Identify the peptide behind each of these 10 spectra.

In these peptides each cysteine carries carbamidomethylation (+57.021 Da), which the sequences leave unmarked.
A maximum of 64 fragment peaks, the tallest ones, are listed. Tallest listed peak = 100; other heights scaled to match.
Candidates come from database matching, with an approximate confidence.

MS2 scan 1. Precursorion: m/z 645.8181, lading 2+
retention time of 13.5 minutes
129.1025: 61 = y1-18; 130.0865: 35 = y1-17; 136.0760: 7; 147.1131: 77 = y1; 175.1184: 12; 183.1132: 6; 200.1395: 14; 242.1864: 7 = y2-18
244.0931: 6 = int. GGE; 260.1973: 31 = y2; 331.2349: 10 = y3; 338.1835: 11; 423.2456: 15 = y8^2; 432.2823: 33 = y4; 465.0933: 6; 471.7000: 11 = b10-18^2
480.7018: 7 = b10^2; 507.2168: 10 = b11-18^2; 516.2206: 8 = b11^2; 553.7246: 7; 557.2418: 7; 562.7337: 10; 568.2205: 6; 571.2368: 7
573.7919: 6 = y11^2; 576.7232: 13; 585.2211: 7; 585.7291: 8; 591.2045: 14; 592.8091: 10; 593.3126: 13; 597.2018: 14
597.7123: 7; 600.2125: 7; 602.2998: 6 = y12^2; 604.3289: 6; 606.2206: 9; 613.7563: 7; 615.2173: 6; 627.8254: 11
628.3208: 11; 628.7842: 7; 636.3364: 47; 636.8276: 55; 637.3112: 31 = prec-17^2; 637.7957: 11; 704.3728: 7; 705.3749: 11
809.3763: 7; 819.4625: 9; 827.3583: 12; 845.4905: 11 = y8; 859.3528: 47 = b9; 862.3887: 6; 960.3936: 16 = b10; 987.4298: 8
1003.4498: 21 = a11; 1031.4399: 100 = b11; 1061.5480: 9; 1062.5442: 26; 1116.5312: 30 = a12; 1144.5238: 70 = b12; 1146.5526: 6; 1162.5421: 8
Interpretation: SGGEDARADTALK
Confidence: 0.98
Other contenders: n/a

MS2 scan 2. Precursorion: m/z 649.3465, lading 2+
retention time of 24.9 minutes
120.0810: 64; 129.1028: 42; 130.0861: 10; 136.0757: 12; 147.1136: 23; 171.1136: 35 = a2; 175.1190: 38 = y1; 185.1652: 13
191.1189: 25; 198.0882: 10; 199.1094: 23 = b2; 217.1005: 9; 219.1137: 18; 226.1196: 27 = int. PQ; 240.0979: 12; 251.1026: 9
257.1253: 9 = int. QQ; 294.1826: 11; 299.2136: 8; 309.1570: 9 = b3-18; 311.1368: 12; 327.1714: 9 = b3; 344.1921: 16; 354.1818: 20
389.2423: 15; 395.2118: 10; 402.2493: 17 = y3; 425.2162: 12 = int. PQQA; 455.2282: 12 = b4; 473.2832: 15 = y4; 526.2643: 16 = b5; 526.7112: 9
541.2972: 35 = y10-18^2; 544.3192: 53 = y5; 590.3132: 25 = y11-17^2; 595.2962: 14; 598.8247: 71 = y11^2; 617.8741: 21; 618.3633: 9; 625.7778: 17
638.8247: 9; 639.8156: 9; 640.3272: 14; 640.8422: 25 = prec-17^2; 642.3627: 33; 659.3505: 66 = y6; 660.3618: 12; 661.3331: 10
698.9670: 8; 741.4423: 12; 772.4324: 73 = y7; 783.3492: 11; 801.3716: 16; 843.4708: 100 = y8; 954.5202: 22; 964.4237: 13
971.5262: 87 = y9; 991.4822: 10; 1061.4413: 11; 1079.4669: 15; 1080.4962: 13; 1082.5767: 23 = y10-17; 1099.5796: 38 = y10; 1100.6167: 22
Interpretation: TPQQALDAAVQR
Confidence: 0.99
Other contenders: n/a

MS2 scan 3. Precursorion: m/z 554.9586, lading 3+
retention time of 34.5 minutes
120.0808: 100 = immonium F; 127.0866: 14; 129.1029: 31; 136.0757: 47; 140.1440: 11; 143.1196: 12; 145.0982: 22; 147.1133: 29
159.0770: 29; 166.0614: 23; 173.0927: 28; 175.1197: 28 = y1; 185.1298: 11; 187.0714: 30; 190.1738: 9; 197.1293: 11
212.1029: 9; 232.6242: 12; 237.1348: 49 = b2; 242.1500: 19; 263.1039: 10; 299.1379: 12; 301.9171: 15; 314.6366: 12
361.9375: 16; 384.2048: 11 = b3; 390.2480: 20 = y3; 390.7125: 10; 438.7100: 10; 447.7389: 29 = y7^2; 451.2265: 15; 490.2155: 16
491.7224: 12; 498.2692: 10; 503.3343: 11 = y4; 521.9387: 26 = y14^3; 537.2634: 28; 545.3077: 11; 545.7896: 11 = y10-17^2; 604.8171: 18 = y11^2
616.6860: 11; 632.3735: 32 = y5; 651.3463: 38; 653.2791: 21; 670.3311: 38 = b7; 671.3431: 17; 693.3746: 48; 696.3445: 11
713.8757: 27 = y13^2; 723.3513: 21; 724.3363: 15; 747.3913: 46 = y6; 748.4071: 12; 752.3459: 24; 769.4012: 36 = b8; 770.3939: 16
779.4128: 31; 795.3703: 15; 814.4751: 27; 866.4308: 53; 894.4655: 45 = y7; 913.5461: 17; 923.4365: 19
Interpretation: VHFATGGVFDEISKR
Confidence: 0.99
Other contenders: n/a

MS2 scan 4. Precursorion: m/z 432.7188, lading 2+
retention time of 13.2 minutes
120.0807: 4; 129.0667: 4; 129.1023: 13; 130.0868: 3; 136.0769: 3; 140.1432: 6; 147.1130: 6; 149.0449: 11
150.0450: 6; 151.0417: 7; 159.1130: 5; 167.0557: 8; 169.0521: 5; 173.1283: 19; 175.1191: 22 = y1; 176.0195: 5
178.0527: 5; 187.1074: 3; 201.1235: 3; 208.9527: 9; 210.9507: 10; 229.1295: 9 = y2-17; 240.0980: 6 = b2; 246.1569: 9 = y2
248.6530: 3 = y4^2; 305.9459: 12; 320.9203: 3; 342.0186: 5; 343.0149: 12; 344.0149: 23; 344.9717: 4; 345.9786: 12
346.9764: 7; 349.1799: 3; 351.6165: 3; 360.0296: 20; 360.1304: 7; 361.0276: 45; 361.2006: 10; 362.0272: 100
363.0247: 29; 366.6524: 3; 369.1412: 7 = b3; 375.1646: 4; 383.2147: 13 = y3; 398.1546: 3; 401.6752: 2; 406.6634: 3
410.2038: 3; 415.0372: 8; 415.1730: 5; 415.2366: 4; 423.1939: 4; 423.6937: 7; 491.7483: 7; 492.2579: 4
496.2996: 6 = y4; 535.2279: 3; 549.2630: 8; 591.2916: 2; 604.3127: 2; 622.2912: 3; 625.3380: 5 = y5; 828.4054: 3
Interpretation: [-17.0265]-QQELHAR
Confidence: 0.90
Other contenders: n/a

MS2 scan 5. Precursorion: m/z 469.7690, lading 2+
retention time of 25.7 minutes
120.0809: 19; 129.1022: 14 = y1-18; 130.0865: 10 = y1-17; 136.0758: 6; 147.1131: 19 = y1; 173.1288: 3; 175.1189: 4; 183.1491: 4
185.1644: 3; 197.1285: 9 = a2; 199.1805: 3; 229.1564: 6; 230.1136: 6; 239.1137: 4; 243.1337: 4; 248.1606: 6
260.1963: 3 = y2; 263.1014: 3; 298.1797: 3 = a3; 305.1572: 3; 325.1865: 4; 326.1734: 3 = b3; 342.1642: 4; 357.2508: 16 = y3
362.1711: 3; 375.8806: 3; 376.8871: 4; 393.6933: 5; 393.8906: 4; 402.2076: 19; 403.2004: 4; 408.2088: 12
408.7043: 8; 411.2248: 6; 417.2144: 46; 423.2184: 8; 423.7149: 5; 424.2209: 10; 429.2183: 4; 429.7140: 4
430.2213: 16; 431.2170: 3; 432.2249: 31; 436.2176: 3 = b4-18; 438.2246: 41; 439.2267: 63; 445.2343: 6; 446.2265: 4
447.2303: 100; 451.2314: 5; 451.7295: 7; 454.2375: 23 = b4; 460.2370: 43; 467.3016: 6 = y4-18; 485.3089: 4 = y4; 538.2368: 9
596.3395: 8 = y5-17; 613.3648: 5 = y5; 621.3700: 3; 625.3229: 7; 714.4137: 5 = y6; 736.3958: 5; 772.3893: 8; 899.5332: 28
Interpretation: [-17.0265]-QLTQQPIK
Confidence: 0.99
Other contenders: n/a

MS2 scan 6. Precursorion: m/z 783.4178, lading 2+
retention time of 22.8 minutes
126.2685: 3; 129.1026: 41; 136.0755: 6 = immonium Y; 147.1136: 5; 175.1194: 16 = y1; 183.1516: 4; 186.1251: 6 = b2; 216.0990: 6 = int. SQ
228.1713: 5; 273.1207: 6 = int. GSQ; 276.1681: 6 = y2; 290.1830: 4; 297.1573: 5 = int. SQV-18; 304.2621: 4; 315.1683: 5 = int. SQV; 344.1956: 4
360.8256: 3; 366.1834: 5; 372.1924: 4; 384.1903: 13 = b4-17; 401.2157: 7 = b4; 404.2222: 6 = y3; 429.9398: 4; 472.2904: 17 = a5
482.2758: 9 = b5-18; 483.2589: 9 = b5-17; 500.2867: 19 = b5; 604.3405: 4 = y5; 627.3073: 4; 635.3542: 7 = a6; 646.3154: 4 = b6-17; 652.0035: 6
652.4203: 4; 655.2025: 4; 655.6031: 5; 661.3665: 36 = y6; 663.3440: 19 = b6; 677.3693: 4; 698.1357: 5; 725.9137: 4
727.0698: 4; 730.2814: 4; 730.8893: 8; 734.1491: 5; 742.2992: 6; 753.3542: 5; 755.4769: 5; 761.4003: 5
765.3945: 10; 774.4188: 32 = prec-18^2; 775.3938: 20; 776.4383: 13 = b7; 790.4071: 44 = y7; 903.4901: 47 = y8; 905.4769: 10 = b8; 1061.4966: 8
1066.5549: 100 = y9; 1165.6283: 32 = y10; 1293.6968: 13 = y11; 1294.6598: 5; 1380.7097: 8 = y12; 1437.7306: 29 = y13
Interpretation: KGSQVYIEGSLQTR
Confidence: 0.99
Other contenders: n/a

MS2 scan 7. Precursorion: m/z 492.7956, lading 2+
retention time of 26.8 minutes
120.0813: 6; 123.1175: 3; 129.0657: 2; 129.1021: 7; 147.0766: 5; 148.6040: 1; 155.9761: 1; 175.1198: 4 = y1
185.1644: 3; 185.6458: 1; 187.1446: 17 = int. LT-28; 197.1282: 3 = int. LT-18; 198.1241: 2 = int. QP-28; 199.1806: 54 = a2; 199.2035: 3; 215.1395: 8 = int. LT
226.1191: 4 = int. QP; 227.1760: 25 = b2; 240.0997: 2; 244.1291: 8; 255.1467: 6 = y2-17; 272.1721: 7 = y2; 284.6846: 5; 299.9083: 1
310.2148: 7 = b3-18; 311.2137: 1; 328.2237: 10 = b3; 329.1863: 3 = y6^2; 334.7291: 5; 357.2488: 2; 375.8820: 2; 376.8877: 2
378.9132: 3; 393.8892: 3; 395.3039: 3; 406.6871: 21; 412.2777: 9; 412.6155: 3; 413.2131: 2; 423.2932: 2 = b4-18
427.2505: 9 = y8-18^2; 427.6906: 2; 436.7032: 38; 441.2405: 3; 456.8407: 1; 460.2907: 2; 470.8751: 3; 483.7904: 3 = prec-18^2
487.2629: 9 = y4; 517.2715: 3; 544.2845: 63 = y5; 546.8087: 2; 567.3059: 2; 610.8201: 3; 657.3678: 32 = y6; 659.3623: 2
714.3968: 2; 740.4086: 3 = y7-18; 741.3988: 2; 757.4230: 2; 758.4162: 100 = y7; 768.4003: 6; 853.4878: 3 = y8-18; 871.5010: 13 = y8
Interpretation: ILTLGSQPR
Confidence: 0.99
Other contenders: n/a

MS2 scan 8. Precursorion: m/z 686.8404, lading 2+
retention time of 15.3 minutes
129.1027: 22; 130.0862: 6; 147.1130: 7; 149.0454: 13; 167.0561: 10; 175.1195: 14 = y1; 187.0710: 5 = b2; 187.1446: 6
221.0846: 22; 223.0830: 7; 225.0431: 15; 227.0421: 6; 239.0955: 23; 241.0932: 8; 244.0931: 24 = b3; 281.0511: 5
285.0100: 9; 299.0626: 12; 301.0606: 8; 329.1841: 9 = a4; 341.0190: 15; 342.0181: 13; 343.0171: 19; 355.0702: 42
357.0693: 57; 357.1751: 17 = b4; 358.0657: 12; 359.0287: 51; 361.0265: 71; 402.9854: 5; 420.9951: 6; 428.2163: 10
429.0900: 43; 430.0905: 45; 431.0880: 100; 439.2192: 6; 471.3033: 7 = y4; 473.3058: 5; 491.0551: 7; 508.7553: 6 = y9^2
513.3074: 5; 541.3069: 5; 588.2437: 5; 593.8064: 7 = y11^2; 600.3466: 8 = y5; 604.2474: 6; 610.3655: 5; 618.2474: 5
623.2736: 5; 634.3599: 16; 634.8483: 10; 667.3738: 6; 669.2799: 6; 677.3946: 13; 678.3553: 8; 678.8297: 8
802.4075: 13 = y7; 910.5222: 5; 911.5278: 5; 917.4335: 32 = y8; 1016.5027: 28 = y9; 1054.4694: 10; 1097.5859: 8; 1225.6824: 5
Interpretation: DAGLVDSDEPAKR
Confidence: 0.99
Other contenders: n/a

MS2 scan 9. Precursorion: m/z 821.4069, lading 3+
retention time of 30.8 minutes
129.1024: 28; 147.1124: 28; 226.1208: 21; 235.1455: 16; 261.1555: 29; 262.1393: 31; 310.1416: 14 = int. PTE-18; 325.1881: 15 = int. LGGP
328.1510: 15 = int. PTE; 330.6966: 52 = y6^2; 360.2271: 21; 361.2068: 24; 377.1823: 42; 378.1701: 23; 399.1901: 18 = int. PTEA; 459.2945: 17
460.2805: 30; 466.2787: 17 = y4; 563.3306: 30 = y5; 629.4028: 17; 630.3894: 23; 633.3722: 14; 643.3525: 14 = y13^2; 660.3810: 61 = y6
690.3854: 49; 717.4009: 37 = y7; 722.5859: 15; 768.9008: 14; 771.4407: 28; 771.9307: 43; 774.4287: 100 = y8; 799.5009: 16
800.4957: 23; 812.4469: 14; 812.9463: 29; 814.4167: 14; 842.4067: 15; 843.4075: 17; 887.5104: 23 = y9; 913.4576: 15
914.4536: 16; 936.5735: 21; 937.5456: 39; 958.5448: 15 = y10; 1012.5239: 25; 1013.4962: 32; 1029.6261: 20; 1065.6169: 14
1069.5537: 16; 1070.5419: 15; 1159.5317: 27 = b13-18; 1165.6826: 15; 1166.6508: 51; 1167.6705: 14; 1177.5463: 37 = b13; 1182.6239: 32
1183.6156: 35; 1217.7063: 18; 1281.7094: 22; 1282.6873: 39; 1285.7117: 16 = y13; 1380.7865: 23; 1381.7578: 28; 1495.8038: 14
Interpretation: SAGTSTGTQTADVPTEALGGPPPPPR
Confidence: 0.90
Other contenders: n/a

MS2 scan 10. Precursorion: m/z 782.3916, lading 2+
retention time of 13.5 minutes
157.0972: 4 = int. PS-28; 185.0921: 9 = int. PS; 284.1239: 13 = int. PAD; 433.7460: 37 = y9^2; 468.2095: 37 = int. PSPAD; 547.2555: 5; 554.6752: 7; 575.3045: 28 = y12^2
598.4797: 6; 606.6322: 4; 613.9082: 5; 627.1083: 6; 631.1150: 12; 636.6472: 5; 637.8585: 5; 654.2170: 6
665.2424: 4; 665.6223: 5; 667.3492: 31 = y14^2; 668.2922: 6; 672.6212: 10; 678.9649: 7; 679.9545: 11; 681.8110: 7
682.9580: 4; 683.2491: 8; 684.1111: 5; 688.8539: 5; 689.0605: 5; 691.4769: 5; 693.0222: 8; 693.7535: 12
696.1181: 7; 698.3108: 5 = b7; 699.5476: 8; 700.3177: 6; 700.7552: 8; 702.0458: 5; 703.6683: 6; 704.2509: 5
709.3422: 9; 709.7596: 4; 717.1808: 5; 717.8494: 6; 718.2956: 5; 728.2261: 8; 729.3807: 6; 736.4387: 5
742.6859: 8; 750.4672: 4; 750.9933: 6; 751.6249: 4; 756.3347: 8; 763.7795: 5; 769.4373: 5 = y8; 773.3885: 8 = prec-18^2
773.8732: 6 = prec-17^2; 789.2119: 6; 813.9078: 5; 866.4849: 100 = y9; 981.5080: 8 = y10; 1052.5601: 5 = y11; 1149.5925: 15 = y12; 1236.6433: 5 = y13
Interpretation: ETPSPADPPGGASKPR
Confidence: 0.90
Other contenders: n/a

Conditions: Peptides were generated by digestion with trypsin. Acquisition details: instrument LTQ Orbitrap Elite, fragmentation HCD.